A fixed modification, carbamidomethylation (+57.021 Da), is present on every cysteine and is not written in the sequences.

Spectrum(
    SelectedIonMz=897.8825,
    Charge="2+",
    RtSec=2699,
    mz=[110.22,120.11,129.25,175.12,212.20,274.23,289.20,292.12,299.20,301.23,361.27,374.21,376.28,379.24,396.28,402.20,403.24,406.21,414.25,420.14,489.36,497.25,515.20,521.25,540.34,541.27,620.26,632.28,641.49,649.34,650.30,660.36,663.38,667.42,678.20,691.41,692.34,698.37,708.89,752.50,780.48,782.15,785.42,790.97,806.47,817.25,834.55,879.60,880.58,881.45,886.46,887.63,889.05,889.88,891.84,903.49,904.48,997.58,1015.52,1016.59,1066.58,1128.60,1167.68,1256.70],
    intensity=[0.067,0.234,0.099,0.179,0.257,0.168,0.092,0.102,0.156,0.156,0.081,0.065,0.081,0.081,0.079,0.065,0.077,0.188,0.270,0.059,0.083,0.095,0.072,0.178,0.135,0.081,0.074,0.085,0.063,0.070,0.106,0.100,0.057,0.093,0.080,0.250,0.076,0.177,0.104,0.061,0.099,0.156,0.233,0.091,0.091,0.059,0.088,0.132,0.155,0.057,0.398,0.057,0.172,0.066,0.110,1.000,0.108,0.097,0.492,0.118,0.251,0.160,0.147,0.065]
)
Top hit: VDPNSDTYPDAVDACR
Est. probability: 99%
Modified residues: only the fixed ones
Precursor mass error: -1.2 ppm
Matched intensity: 37%
Backbone bonds with an ion: 10 of 15
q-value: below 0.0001
Protein's organism: Salmonella phage
Residues the ladder does not order: V1-D2, P3-D6, A14-C15
Peak assignments: y1 175.12; y3 406.21; y4 521.25; y5 620.26; y6 691.41; y6 M+1 692.34; y14++ 790.97; y7 806.47; y8-NH3 886.46; y8-NH3 M+1 887.63; parent-H2O++ 889.05; y8 903.49; y8 M+1 904.48; y9 1066.58; y10 1167.68; b12-H2O 1256.70

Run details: Sampled organism(s): Salmonella phage SPN3US. The sample: material: cells; medium: M9CA medium with glucose. Enzyme: trypsin. The instrument was Orbitrap Fusion Lumos. Fragment masses are of low resolution, good to about 0.5 m/z.